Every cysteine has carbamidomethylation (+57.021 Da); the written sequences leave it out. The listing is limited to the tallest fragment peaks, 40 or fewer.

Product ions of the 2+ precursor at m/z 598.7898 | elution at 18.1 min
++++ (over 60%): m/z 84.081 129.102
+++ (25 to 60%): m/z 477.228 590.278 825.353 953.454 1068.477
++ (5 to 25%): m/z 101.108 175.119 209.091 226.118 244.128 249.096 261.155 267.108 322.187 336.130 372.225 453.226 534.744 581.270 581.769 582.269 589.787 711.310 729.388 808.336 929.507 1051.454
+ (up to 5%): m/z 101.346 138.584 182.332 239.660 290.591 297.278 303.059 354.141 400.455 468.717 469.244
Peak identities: y1 +R (175.119) | y2 +F (322.187) | y3 +M (453.226) | y4 +E (582.269) | y5 +E (711.310) | y6 +N (825.353) | y7 +K (953.454) | y7^2+ (477.228) | y8 +D (1068.477) | y8^2+ (534.744) | b2 +KD (244.128) | b3 +K (372.225) | y7-NH3^2+ (468.717) | y8-NH3 (1051.454) | b2-H2O (226.118) | b4-NH3 (469.244) | a1 (101.108) | prec-H2O^2+ (589.787) | prec-NH3^2+ (590.278) | imm. K-NH3 (84.081)
Sequences that fit:
1. KDKNEEMFR (confidence 0.99)
PTMs: none | Chemical formula: C50H81N15O17S | Monoisotopic mass: 1195.5656 Da | Precursor mass error: -0.4 ppm | Share of listed intensity explained: 74% | Bond coverage: 8 of 8 | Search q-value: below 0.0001 | Species: Bacillus atrophaeus | Order not shown by the fragments: none

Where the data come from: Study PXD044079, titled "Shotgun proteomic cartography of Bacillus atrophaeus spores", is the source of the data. Derived from Bacillus atrophaeus ATCC 9372. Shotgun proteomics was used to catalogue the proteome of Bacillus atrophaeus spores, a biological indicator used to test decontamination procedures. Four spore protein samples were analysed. Recorded for this sample: strain: ATCC 9372; material: spores; extract: SDS-PAGE single band, trypsin digest. Proteins were cut into peptides with trypsin. Instrument of acquisition: Q Exactive HF.